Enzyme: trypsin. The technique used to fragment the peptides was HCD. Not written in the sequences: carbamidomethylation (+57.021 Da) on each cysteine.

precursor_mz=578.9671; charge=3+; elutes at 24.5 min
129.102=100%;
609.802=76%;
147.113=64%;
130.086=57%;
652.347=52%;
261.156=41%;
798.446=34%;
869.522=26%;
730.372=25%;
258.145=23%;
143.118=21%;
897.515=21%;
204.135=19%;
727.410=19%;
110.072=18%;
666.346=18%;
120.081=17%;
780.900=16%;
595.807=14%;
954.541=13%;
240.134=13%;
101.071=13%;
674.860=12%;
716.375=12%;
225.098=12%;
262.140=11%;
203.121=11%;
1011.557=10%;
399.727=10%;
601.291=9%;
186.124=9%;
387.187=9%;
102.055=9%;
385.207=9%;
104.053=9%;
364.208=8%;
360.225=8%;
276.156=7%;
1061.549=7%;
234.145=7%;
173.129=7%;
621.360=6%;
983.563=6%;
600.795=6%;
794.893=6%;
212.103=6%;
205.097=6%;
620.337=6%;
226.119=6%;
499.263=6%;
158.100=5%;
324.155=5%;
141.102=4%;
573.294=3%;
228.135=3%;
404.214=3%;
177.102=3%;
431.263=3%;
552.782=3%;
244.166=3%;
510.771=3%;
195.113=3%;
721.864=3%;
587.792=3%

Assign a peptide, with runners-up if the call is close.
VNRENRSFTNIQEK
Assignment confidence: 99%
Not ruled out: none

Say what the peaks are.
m/z 147.11: y1
m/z 276.16: y2
m/z 404.21: y3
m/z 499.26: b4
m/z 385.21: b6^2+
m/z 552.78: b9^2+
m/z 609.80: b10^2+
m/z 666.35: b11^2+
m/z 730.37: b12^2+
m/z 794.89: b13^2+
m/z 129.10: y1-H2O
m/z 130.09: y1-NH3
m/z 258.15: y2-H2O
m/z 387.19: y3-NH3
m/z 177.10: b3-NH3^2+
m/z 600.80: b10-H2O^2+
m/z 601.29: b10-NH3^2+
m/z 721.86: b12-NH3^2+
m/z 186.12: a2
m/z 573.29: parent-NH3^3+
m/z 101.07: immonium Q
m/z 102.06: immonium E
m/z 120.08: immonium F

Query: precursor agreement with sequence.
The theoretical m/z is 578.9676, which gives an error of -0.8 ppm.

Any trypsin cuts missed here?
Missed cleavages: 2; C-terminal to R3 and R6.

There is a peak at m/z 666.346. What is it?
That peak, m/z 666.346, is b11^2+: the first 11 residues (VNRENRSFTNI), charge 2+.